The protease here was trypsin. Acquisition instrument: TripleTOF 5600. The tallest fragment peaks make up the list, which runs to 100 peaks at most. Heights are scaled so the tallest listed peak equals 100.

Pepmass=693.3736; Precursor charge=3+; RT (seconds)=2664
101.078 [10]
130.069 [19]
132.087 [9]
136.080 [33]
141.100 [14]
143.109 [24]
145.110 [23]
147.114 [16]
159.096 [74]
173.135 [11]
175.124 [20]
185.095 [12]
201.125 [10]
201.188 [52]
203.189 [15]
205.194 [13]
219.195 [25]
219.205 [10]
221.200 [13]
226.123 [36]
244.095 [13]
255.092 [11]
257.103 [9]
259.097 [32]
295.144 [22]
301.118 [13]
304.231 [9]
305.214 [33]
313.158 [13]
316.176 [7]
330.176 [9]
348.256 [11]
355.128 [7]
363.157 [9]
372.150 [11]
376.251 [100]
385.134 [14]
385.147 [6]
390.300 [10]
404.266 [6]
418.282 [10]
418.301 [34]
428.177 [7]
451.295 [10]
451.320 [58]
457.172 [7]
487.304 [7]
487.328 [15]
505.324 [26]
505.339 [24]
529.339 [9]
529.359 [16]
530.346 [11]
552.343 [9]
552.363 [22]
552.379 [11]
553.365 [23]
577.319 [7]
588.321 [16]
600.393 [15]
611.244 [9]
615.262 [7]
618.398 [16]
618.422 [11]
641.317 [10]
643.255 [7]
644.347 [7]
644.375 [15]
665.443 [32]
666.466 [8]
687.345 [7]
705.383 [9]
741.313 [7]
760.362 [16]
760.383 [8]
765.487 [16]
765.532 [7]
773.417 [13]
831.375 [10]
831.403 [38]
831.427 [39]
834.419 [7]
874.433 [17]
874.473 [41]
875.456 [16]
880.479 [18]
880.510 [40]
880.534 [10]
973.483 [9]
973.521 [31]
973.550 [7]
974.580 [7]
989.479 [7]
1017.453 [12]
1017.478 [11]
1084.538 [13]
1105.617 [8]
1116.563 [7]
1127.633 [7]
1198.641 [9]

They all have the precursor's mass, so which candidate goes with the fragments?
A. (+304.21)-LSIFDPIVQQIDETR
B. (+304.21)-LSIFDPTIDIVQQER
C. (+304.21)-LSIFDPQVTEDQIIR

C, that is, (+304.21)-LSIFDPQVTEDQIIR. Ion types: b and y; matched: 6 for A, 7 for B and 12 for C.

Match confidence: 99%
Ion assignments: y4 (529.339), y5 (644.375), y6 (773.417), y7 (874.473), y8 (973.521), y10 (1198.641), b1 (418.301), b2 (505.324), b3 (618.422), b4 (765.487), b5 (880.510), b7 (1105.617), b2-18 (487.328), b3-18 (600.393), a1 (390.300), cleaved tag (305.214)